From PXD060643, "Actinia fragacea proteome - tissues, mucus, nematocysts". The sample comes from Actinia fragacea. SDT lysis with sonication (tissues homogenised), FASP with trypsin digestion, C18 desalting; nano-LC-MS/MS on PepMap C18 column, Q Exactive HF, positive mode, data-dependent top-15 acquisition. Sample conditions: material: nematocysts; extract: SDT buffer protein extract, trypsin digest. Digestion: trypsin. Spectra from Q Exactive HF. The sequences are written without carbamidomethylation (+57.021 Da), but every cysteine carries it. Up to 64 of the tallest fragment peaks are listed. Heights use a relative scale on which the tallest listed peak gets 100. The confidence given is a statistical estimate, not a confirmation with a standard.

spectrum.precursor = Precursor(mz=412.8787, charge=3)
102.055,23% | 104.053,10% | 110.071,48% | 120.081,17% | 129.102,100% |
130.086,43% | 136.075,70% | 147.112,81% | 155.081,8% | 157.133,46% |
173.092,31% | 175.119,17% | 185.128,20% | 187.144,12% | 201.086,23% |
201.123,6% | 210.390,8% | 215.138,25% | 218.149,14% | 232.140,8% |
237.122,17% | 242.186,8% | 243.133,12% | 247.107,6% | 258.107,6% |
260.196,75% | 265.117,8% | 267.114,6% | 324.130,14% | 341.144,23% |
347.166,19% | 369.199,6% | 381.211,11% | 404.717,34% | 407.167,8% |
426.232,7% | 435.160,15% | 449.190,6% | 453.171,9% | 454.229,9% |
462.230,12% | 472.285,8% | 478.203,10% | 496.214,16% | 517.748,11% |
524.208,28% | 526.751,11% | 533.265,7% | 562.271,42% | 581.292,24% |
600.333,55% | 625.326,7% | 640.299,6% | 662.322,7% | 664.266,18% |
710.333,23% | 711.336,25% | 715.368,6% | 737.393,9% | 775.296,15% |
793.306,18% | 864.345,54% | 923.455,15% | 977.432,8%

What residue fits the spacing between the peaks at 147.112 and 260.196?
For a gap of 113.084, the match is leucine or isoleucine (L/I), with residue mass 113.084.

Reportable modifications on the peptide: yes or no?
Modifications to report: none.

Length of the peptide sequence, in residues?
The peptide is 11 residues long.

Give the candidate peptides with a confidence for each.
IAEGEHPQDIK
Chance of being right: 99%
Could also be: none close

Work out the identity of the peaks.
y(1)-H2O+	129.102
y(1)+	147.112
y(2)+	260.196
y(5)+	600.333
immonium H	110.071
a(2)+	157.133
y(1)-NH3+	130.086
y(10)++	562.271
int PQD	341.144
immonium E	102.055
b(2)+	185.128
y(8)+	923.455
int GEH	324.130
y(8)++	462.230
y(9)-H2O++	517.748
y(9)++	526.751
int HPQD	478.203
int PQDI	454.229
y(6)+	737.393
int EGEH	453.171
b(9)+	977.432
y(2)-H2O+	242.186
int AEG	258.107
y(6)++	369.199

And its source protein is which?
dolichyl-diphosphooligosaccharide--protein glycotransferase (LOC116301005, A0A6P8IGF5, Actinia tenebrosa), residues 650 to 660.

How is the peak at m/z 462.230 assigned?
The peak at m/z 462.230 is the ion y(8)++, which here means the last 8 residues (GEHPQDIK), charge 2+.

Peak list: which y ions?
y1, y2, y5, y6, y8, y9 and y10.